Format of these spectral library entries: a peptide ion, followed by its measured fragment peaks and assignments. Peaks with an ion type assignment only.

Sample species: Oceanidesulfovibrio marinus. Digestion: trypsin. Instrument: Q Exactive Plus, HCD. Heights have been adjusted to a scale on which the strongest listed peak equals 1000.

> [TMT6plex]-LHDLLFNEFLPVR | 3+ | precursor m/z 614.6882
1) 102.055 <27> "imm. E"
2) 110.071 <20> "imm. H"
3) 120.081 <368> "imm. F"
4) 169.133 <23> "int PV-CO"
5) 175.119 <141> "y1"
6) 197.128 <34> "int PV"
7) 216.097 <25> "int NE-CO"
8) 226.082 <29> "int NE-H2O"
9) 230.169 <46> "cleaved tag"
10) 240.660 <139> "b2++"
11) 244.092 <57> "int NE"
12) 262.118 <79> "int FN"
13) 298.173 <1000> "b3++"
14) 315.259 <21> "a1"
15) 343.253 <81> "b1"
16) 354.213 <148> "y3-NH3"
17) 354.715 <829> "b4++"
18) 371.239 <312> "y3"
19) 391.160 <60> "int FNE"
20) 411.257 <222> "b5++"
21) 480.311 <69> "b2"
22) 484.323 <179> "y4"
23) 484.791 <25> "b6++"
24) 541.812 <65> "b7++"
25) 595.339 <455> "b3"
26) 606.335 <86> "b8++"
27) 631.391 <307> "y5"
28) 708.423 <293> "b4"
29) 742.423 <30> "y6-H2O"
30) 760.434 <158> "y6"
31) 793.511 <22> "a5"
32) 821.507 <196> "b5"
33) 857.450 <59> "y7-NH3"
34) 874.476 <268> "y7"
35) 968.576 <28> "b6"
36) 1004.523 <55> "y8-NH3"
37) 1021.544 <224> "y8"
38) 1134.631 <44> "y9"
Conf.: 99%